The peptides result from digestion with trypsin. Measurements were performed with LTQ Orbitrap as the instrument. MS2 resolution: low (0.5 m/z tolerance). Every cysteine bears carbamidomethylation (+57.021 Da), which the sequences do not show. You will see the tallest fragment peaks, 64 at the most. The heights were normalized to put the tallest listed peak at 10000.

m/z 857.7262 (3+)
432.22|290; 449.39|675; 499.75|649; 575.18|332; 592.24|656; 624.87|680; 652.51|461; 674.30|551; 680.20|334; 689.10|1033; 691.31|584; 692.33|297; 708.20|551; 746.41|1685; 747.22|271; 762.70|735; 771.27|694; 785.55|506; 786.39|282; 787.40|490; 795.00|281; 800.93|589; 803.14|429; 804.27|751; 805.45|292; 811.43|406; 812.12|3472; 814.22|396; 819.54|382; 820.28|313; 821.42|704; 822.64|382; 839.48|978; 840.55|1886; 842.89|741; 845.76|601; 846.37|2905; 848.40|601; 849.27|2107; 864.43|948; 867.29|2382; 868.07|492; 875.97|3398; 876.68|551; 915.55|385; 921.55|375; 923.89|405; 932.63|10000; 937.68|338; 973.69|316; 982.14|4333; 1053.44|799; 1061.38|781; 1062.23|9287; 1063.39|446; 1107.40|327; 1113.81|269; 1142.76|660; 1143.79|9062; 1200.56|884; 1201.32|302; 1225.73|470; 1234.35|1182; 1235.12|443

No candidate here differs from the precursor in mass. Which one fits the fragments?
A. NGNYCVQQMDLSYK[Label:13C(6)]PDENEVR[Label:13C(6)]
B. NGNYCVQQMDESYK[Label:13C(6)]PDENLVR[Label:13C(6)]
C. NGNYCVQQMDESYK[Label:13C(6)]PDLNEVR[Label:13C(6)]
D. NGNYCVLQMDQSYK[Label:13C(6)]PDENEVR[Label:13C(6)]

Answer: D (NGNYCVLQMDQSYK[Label:13C(6)]PDENEVR[Label:13C(6)]). Matched fragment ions of the b and y series: 14 for A, 10 for B, 10 for C and 17 for D.

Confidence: 99%
What each peak is:
- b4-NH3, 432.22
- b5-NH3, 592.24
- y10^2+, 624.87
- y5, 652.51
- y11^2+, 689.10
- b6-NH3, 691.31
- b6-NH3 M+1, 692.33
- b6, 708.20
- y12^2+, 746.41
- y13^2+, 812.12
- b7, 821.42
- y7-H2O, 846.37
- y7, 864.43
- y14-H2O^2+ or y14-NH3^2+, 867.29
- y14^2+, 875.97
- y15^2+, 932.63
- y16^2+, 982.14
- y17^2+, 1062.23
- y18^2+, 1143.79
- y19^2+, 1200.56